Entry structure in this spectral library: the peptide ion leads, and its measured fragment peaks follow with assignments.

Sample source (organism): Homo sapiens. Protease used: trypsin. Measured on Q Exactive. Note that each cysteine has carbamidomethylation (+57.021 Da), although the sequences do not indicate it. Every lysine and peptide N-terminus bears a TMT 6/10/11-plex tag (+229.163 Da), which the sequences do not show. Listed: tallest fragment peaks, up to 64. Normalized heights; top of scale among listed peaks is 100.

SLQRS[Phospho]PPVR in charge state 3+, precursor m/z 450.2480
{110.071, 18};
{112.087, 18} R-NH3 immonium;
{115.086, 10};
{116.070, 13};
{136.075, 5};
{139.086, 6};
{157.108, 4} y1-H2O;
{158.092, 13} y1-NH3;
{158.612, 7};
{167.081, 6};
{169.133, 8};
{173.149, 4};
{175.119, 53} y1;
{181.108, 4};
{186.152, 4};
{197.128, 7};
{198.135, 8};
{201.649, 4};
{230.170, 39} cleaved tag;
{248.180, 100};
{253.158, 7};
{282.677, 4};
{284.846, 6};
{289.206, 5} a1;
{311.207, 5};
{312.191, 5};
{317.201, 30} b1;
{339.206, 4};
{343.728, 12};
{354.213, 11} y3-NH3;
{357.726, 19} b4++;
{366.732, 4};
{371.240, 18} y3;
{376.276, 8};
{378.239, 6};
{387.244, 16};
{392.236, 28} b5-H3PO4++;
{401.242, 12};
{402.291, 7} a2;
{408.260, 4};
{412.275, 4} b2-H2O;
{417.588, 13} p-H3PO4+++;
{423.592, 37};
{427.228, 4};
{430.285, 23} b2;
{440.763, 7} b6-H3PO4++;
{447.312, 15};
{468.292, 47} y4;
{494.275, 14};
{498.294, 7};
{524.828, 6};
{530.350, 6} a3;
{533.830, 9};
{537.312, 8} y5-H3PO4;
{538.822, 4} b8-H3PO4++;
{547.822, 6};
{555.324, 7};
{556.829, 4};
{557.824, 8};
{558.344, 15} b3;
{560.325, 4};
{575.371, 11};
{676.389, 4};
{697.419, 4} b4-NH3
Match confidence: near certain